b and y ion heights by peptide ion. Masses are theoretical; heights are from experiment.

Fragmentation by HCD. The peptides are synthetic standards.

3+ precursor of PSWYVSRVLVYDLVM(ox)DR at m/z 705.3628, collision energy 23
175.1190 13 y1
185.0921 51 b2
268.6285 2 y4²⁺
290.1459 6 y2
325.1705 4 y5²⁺
371.1714 23 b3
437.1813 20 y3
438.7218 18 b7²⁺
464.2157 25 y7²⁺
488.2560 43 b8²⁺
513.7499 5 y8²⁺
534.2347 14 b4
536.2497 41 y4
544.7980 84 b9²⁺
570.2919 2 y9²⁺
594.3322 78 b10²⁺
633.3031 9 b5
649.3338 35 y5
675.8639 25 b11²⁺
697.8766 11 y11²⁺
720.3351 2 b6
733.3774 52 b12²⁺
741.3927 45 y12²⁺
764.3607 49 y6
789.9194 20 b13²⁺
790.9269 64 y13²⁺
839.4536 7 b14²⁺
872.4586 84 y14²⁺
876.4363 4 b7
912.9713 2 b15²⁺
927.4241 73 y7
965.4982 100 y15²⁺
970.4847 4 b16²⁺
975.5047 10 b8
1009.0142 73 y16²⁺
1026.4924 32 y8
1088.5887 14 b9
1139.5765 9 y9
1187.6571 16 b10
1238.6449 3 y10
1350.7205 2 b11
1465.7474 3 b12

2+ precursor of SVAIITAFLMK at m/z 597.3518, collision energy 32
147.1128 49 y1
187.1077 96 b2
258.1448 100 b3
278.1533 18 y2
371.2289 21 b4
391.2374 20 y3
538.3058 8 y4
609.3429 16 y5
710.3906 59 y6
823.4746 83 y7
936.5587 34 y8
1007.5958 64 y9

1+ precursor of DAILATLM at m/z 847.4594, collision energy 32
150.0583 2 y1
187.0713 13 b2
263.1424 8 y2
300.1554 100 b3
364.1901 2 y3
413.2395 33 b4
435.2272 1 y4
484.2766 11 b5
548.3112 1 y5
585.3243 6 b6

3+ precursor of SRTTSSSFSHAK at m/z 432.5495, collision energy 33
147.1128 100 y1
218.1499 21 y2
221.6241 6 y4²⁺
244.1404 14 b2
295.1583 13 y5²⁺
338.6743 13 y6²⁺
345.1881 10 b3
355.2088 32 y3
442.2408 76 y4
446.2358 30 b4
533.2678 40 b5
589.3093 45 y5
620.2998 30 b6
676.3413 37 y6
707.3318 23 b7
763.3734 12 y7
850.4053 5 y8
941.4323 6 b9

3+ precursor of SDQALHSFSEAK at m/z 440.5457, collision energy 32
147.1128 56 y1
203.0663 56 b2
218.1499 100 y2
331.1248 7 b3
347.1925 7 y3
402.1619 7 b4
403.1956 76 y7²⁺
434.2245 33 y4
459.7376 19 y8²⁺
495.2562 24 y9²⁺
559.2855 9 y10²⁺
581.2930 26 y5
616.7990 17 y11²⁺
652.3049 5 b6
668.3250 97 y6
805.3839 61 y7
886.4053 3 b8
918.4680 20 y8
989.5051 10 y9

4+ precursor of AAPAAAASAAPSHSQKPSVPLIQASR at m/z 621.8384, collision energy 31
143.0815 11 b2
175.1190 8 y1
240.1343 46 b3
262.1510 5 y2
287.6690 2 y5²⁺
311.1714 34 b4
333.1881 13 y3
382.2085 26 b5
392.7374 67 y7²⁺
453.2456 21 b6
461.2467 27 y4
524.2827 16 b7
534.3140 5 y10²⁺
567.6287 3 b19³⁺
574.3307 34 y5
577.9882 14 y16³⁺
601.6672 4 y17³⁺
611.3148 13 b8
625.3463 5 y18³⁺
637.6743 3 b21³⁺
654.3569 8 y19³⁺
678.0360 10 y20³⁺
682.3519 10 b9
687.4148 14 y6
701.7150 7 y21³⁺
705.9068 4 y13²⁺
709.3628 5 b16²⁺
725.3940 7 y22³⁺
749.0731 4 y23³⁺
753.3890 9 b10
774.4363 6 y14²⁺
784.4676 100 y7
801.4052 3 b18²⁺
850.9394 3 b19²⁺
866.4786 52 y16²⁺
901.9972 15 y17²⁺
937.5157 14 y18²⁺
970.5680 4 y9
981.0318 19 y19²⁺
1016.5504 11 y20²⁺
1052.0688 5 y21²⁺
1067.6207 23 y10
1195.7157 4 y11

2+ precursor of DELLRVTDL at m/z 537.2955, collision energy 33
132.1019 25 y1
245.0768 100 b2
247.1288 27 y2
314.1767 2 b5²⁺
348.1765 4 y3
358.1609 15 b3
415.2607 1 y7²⁺
447.2449 1 y4
471.2449 2 b4
603.3461 50 y5
627.3461 24 b5
716.4301 100 y6
726.4145 11 b6
827.4622 21 b7
829.5142 100 y7
942.4891 44 b8
958.5568 1 y8

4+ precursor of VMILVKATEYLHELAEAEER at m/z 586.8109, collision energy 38
175.1190 44 y1
231.1162 52 b2
304.1616 62 y2
344.2002 13 b3
433.2041 9 y3
457.2843 9 b4
504.2412 51 y4
542.2569 57 y9²⁺
596.9636 15 y15³⁺
598.7990 13 y10²⁺
629.9864 16 y16³⁺
633.2839 41 y5
667.6811 14 y17³⁺
680.3306 11 y11²⁺
704.3210 76 y6
744.8519 11 y12²⁺
795.3757 37 y13²⁺
817.4050 98 y7
830.8943 76 y14²⁺
894.9418 78 y15²⁺
944.4760 31 y16²⁺
946.4476 100 y8
1001.0180 14 y17²⁺
1083.5065 78 y9
1196.5906 26 y10
1359.6539 19 y11

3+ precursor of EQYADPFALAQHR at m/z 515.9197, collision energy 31
175.1190 20 y1
256.1404 2 y4²⁺
258.1085 7 b2
312.1779 7 y2
312.6824 8 y5²⁺
348.2010 5 y6²⁺
421.1718 2 b3
421.7352 10 y7²⁺
440.2365 15 y3
470.2616 100 y8²⁺
511.2736 50 y4
527.7751 27 y9²⁺
563.2936 16 y10²⁺
607.2358 3 b5
624.3576 42 y5
644.8253 13 y11²⁺
695.3947 56 y6
842.4631 24 y7
939.5159 22 y8
1054.5428 4 y9

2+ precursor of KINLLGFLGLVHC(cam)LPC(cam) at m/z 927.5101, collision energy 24
179.0485 3 y1
242.1863 2 b2
276.1013 100 y2
356.2292 2 b3
389.1853 8 y3
469.3133 4 b4
549.2159 4 y4
582.3973 15 b5
639.4188 3 b6
653.4057 3 b12²⁺
686.2749 14 y5
733.4210 18 b13²⁺
785.3433 5 y6
786.4872 6 b7
789.9631 68 b14²⁺
806.9205 1 y14²⁺
838.4894 12 b15²⁺
863.4626 1 y15²⁺
898.4274 2 y7
899.5713 13 b8
955.4488 15 y8
1068.5328 7 y9
1168.7452 10 b11
1215.6013 3 y10
1272.6228 16 y11
1305.8042 6 b12
1385.7068 5 y12
1465.8348 5 b13
1498.7909 1 y13
1578.9188 35 b14
1612.8339 3 y14
1725.9178 1 y15

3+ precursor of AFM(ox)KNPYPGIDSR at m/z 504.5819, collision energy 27
175.1190 1 y1
219.1128 4 b2
262.1510 12 y2
304.6467 2 b5²⁺
322.6718 18 y6²⁺
353.1731 8 b6²⁺
366.1482 1 b3
377.1779 1 y3
434.7047 1 b7²⁺
452.7298 1 y8²⁺
490.2620 1 y4
494.2432 3 b4
509.7513 1 y9²⁺
547.2834 8 y5
573.7988 1 y10²⁺
608.2861 16 b5
644.3362 100 y6
647.3165 4 y11²⁺
705.3389 4 b6
807.3995 1 y7
868.4022 3 b7
904.4523 2 y8
1018.4952 1 y9

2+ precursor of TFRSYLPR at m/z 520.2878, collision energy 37
175.1190 100 y1
249.1234 12 b2
272.1717 21 y2
328.1635 5 b5²⁺
385.2558 7 y3
405.2245 7 b3
469.7640 11 y7²⁺
548.3191 22 y4
635.3511 56 y5
655.3198 17 b5
768.4039 40 b6

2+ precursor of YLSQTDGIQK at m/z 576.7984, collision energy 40
147.1128 54 y1
275.1714 58 y2
277.1547 48 b2
388.2554 12 y3
395.2087 6 y7²⁺
445.2769 76 y4
560.3038 32 y5
661.3515 72 y6
789.4101 12 y7
876.4421 100 y8
989.5262 15 y9

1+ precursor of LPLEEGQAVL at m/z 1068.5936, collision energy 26
211.1441 5 b2
231.1703 1 y2
302.2074 1 y3
324.2282 2 b3
430.2660 1 y4
453.2708 12 b4
487.2875 1 y5
582.3134 27 b5
616.3301 5 y6
639.3348 10 b6
745.3727 5 y7
767.3934 39 b7
838.4305 75 b8
858.4567 1 y8
937.4989 100 b9
955.5095 10 y9